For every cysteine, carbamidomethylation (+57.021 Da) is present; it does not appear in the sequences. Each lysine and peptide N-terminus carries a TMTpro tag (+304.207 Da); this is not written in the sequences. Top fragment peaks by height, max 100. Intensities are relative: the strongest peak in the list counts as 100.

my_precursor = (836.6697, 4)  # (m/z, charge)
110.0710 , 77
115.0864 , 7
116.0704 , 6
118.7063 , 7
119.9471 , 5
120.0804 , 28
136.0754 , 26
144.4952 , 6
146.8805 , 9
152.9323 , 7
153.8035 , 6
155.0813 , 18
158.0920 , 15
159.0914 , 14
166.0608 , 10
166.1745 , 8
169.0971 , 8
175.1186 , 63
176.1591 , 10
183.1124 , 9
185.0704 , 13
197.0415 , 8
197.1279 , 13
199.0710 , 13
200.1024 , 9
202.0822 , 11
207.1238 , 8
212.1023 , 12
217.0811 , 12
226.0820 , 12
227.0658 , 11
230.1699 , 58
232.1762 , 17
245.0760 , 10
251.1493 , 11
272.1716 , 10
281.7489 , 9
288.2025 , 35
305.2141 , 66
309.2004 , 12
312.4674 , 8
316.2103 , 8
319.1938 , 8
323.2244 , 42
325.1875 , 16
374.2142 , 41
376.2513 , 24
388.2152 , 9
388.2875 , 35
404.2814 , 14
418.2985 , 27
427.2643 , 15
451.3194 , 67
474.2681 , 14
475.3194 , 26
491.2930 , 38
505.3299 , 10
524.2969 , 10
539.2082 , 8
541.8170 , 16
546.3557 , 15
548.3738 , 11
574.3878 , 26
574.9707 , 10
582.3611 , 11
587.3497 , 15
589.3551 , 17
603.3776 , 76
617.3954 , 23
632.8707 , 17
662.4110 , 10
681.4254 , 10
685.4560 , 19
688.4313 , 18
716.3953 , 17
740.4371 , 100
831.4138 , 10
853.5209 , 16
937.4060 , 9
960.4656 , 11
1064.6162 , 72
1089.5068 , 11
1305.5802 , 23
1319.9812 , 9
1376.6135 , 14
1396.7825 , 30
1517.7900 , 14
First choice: AVQHLQTISNLSENQASEEEDELGELR
Estimated confidence: 99%
Modifications: only the fixed ones
Calculated monoisotopic mass: 3342.6500 Da
Precursor error: -0.1 ppm
Matched intensity: 51%
Bonds covered: 18 of 26
From protein: Protein phosphatase 1 regulatory subunit 1B (Ppp1r1b, Q60829)
Protein positions: 81-107
Order not fixed by the main ion series: I8-N10, L11-Q15, S17-E18, G24-E25
Fragment matches: 110.07 [immonium H], 158.09 [y1-NH3], 175.12 [y1], 199.07 [int(SE-H2O)], 200.10 [int(QA)], 202.08 [int(SN)], 217.08 [int(SE)], 227.07 [int(ED-H2O)], 245.08 [int(ED)], 251.15 [int(HL)], 288.20 [y2], 305.21 [tag ion], 376.25 [b1], 427.26 [b5++], 474.27 [y4], 475.32 [b2], 491.29 [b6++], 541.82 [b7++], 587.35 [y5], 589.36 [b8-H2O++], 603.38 [b3], 632.87 [b9-H2O++], 716.40 [y6], 740.44 [b4], 831.41 [y7], 853.52 [b5], 960.47 [y8], 1064.62 [b7-H2O], 1089.51 [y9], 1305.58 [y11], 1376.61 [y12], 1396.78 [b10]

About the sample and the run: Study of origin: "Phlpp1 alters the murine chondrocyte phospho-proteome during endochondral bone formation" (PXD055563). Species of origin: Mus musculus. Sample conditions: material: chondrocytes; extract: total protein (unenriched); fraction: 06. Peptides were generated by digestion with trypsin. The peptides were measured on Orbitrap Fusion Lumos.